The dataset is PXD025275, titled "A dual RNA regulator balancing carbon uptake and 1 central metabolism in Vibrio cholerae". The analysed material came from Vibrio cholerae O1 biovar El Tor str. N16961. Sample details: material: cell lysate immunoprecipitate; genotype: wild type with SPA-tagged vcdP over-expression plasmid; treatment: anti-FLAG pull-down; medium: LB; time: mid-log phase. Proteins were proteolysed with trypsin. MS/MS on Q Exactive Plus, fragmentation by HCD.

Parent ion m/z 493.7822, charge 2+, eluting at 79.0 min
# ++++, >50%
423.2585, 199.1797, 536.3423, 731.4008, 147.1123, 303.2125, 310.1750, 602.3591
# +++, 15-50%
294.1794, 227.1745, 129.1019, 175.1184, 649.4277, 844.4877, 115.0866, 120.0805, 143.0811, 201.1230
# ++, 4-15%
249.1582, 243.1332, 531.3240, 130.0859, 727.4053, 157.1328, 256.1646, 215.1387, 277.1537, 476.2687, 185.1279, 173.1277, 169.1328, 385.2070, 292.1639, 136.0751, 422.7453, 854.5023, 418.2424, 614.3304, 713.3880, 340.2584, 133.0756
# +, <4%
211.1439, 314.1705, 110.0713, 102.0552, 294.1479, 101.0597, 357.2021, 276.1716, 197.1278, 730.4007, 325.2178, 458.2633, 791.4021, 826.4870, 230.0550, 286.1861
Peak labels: imm. E = 102.06; a2 = 115.09; b2 = 143.08; y1 = 175.12; b3 = 256.16; y2-17 = 286.19; y2 = 303.21; internal ALE = 314.17; y6-18^2 = 357.20; b4 = 385.21; y3 = 418.24; y7^2 = 422.75; y8^2 = 458.26; y4 = 531.32; y5 = 602.36; y6-18 = 713.39; y6 = 731.40; y7 = 844.49
Sequence: AALEALDKR (very likely, 90%)
Calculated mass: 985.5556 Da
Mass error: -5.9 ppm
Matched intensity: 31%
Bonds covered: 8 of 8
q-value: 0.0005
Protein's organism: Vibrio cholerae
Measured neutral mass: 985.550 Da
Residues the ladder does not order: none